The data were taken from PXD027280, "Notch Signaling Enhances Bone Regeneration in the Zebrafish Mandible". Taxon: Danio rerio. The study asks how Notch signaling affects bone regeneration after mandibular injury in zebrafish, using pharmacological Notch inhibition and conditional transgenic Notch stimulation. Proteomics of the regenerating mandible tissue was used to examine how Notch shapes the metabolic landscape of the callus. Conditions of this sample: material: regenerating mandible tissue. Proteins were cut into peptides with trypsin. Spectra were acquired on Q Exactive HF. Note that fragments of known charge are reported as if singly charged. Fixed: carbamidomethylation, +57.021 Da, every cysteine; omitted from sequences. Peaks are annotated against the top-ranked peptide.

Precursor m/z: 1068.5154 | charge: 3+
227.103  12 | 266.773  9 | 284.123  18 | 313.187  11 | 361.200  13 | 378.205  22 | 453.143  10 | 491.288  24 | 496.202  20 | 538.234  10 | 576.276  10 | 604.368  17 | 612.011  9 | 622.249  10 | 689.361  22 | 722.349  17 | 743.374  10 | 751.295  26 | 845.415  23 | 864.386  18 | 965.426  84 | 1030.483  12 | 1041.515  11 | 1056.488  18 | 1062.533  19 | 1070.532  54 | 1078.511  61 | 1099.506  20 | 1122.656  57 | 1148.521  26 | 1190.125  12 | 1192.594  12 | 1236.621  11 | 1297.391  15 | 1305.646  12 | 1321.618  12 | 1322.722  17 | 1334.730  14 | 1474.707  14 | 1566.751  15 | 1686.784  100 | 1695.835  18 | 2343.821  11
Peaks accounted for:
622.25 y5
751.30 y6 +E
864.39 y7 +L
965.43 y8 +T
1078.51 y9 +L
1474.71 y13
1686.78 y15 +PD
378.21 b3 +TLY
491.29 b4 +L
604.37 b5 +L
1062.53 b9
227.10 int. PE
284.12 int. DPA
496.20 int. PDGPE
Top hit: TLYLLQNTDPADATPDGPELLTLEDACEK
Assignment confidence: high
Next best: none close
PTMs: only the fixed ones
Chemical formula: C138H219N33O52S
Explained intensity: 47%
Cleavages seen: 11 of 28
Source protein: Signal transducing adapter molecule 2 (stam2, A8WI00)
Position in protein: 301-329
Species: Danio rerio
Order not shown by the fragments: T1-Y3, Q6-D9, P10-T14, P15-D16, G17-L20, D25-K29